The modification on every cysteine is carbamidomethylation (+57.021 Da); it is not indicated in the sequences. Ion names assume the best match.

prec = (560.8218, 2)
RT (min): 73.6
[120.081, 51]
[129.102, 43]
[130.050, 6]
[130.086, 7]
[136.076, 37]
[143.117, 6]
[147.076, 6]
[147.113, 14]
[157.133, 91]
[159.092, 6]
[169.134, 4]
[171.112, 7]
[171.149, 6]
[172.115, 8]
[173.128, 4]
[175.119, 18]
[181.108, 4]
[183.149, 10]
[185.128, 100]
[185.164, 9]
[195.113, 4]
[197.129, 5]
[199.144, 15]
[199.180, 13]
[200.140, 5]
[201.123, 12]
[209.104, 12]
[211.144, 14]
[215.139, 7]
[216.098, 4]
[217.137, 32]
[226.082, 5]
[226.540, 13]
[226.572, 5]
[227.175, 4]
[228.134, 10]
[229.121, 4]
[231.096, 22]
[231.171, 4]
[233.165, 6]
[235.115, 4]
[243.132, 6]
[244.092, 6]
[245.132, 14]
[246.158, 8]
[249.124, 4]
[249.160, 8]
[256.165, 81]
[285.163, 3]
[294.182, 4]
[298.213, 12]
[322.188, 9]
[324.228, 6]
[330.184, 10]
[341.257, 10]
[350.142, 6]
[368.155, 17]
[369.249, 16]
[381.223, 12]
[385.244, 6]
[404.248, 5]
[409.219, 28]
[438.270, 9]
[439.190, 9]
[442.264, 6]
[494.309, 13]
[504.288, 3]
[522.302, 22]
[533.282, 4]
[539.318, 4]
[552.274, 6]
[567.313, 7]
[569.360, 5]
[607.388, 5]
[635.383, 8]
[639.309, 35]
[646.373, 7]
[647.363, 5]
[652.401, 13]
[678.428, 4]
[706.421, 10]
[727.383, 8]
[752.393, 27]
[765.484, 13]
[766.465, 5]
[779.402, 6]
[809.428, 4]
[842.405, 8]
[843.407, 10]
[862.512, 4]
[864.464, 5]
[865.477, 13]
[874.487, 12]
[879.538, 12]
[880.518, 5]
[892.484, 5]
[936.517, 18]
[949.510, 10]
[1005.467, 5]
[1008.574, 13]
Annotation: 231.096 [y2 +PD], 368.155 [y3 +H], 439.190 [y4 +A], 552.274 [y5 +I], 639.309 [y6 +S], 752.393 [y7 +I], 865.477 [y8 +L], 936.517 [y9 +A], 185.128 [b2 +AL], 256.165 [b3 +A], 369.249 [b4 +L], 569.360 [b6 +IS], 494.309 [b10^2+], 350.142 [y3-18], 157.133 [a2], 298.213 [internal LAL], 322.188 [internal IAH], 385.244 [internal ALIS], 409.219 [internal SIAH]
Peptide matches:
1) ALALISIAHPD	0.99
Modified residues: none
Calculated monoisotopic mass: 1119.6288 Da
Error: +0.2 ppm
Matched intensity: 41%
Backbone bonds with an ion: 9 of 10
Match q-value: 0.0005
Source protein: Acetyl-CoA hydrolase (Ferpe_0634, H9UB70)
Position in protein: 402-412
Organism: Fervidobacterium pennivorans

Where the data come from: Species: Fervidobacterium pennivorans DSM 9078. Conditions of this sample: strain: DSM 9078; genome: CP003260. Protease for the digest: trypsin. Acquisition instrument: Orbitrap Exploris 480.